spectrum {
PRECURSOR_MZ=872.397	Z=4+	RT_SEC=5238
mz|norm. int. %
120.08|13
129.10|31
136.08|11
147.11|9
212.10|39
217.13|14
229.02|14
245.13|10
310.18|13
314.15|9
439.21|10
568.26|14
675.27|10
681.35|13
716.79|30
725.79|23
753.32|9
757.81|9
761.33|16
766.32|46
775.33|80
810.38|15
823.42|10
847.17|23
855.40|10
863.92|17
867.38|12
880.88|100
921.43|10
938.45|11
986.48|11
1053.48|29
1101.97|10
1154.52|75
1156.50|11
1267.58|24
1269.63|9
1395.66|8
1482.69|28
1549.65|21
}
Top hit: KGDEDTKDDSEETVPNPFSQLTDQELEEYK
Confidence in the match: 90%
Modifications: none; Molecular formula: C147H224N36O62; Monoisotopic mass: 3485.5482 Da; Share of listed intensity explained: 82%; Bond coverage: 15 of 29; Source protein: Beta-adducin (ADD2, P35612); Taxon: Homo sapiens; Order taken from the database: K1-E12, P15-N16, P17-F18, Q20-L21
What each peak is: [(120.08, "imm F"), (129.10, "y1-18"), (136.08, "imm Y"), (147.11, "y1"), (212.10, "int PN"), (217.13, "int PF-28"), (245.13, "int PF"), (310.18, "y2"), (439.21, "y3"), (568.26, "y4"), (675.27, "b12^2"), (681.35, "y5"), (716.79, "b13-18^2"), (725.79, "b13^2"), (766.32, "b14-18^2"), (775.33, "b14^2"), (810.38, "y6"), (855.40, "y14-17^2"), (863.92, "y14^2"), (880.88, "b16^2"), (921.43, "y7-17"), (938.45, "y7"), (1053.48, "y8"), (1101.97, "b20-17^2"), (1154.52, "y9"), (1395.66, "y11"), (1482.69, "y12"), (1549.65, "b14")]

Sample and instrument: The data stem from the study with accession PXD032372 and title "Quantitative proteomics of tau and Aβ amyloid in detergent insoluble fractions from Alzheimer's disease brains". Sample from Homo sapiens. Cleavage enzyme: Lys-N. Peptides were fragmented with HCD and the spectra were recorded on Orbitrap Eclipse.